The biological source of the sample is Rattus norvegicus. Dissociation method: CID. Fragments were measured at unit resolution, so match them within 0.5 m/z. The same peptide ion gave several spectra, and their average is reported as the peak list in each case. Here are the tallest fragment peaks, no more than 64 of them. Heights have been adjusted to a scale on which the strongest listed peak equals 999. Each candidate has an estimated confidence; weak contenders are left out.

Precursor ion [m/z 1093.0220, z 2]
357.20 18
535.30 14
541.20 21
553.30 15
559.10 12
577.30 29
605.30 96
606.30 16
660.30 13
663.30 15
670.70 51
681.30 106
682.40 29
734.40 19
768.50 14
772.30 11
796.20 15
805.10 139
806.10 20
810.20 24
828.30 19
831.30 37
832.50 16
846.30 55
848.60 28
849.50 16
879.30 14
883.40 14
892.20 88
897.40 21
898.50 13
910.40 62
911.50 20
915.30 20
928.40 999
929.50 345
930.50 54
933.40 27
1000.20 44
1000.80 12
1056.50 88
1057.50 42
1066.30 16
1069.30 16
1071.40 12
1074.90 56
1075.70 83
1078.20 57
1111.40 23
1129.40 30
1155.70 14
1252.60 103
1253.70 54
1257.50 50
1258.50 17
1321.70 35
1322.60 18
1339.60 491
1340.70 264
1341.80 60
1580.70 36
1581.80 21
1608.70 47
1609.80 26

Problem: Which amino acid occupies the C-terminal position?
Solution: The residue is arginine (R).

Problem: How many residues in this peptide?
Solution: A total of 23 residues.

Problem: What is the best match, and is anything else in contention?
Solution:
* SVSESSPGDSPVKPPEGSSGAAR, probability 99%

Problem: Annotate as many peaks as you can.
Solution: 605.30 -> y7, 831.30 -> y9 +PE, 928.40 -> y10 +P, 1056.50 -> y11 +K, 1252.60 -> y13 +PV, 1339.60 -> y14 +S, 1608.70 -> y17 +PGD, 805.10 -> y17++, 848.60 -> y18++ +S, 892.20 -> y19++ +S, 1000.20 -> y21++ +SE, 577.30 -> b6, 846.30 -> b9 +PGD, 933.40 -> b10 +S, 1129.40 -> b12 +PV, 1257.50 -> b13 +K, 1580.70 -> b16 +PPE, 910.40 -> y10-H2O, 1321.70 -> y14-H2O, 828.30 -> b9-H2O, 915.30 -> b10-H2O, 1111.40 -> b12-H2O, 606.30 -> y7 iso1, 911.50 -> y10-H2O iso1, 929.50 -> y10 iso1, 1057.50 -> y11 iso1, 1253.70 -> y13 iso1, 1258.50 -> b13 iso1, 1340.70 -> y14 iso1, 1581.80 -> b16 iso1

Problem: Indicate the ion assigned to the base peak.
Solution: m/z 928.40 corresponds to y10, i.e. the last 10 residues (PPEGSSGAAR), charge 1+.

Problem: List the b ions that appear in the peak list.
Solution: b6, b9, b10, b12, b13 and b16.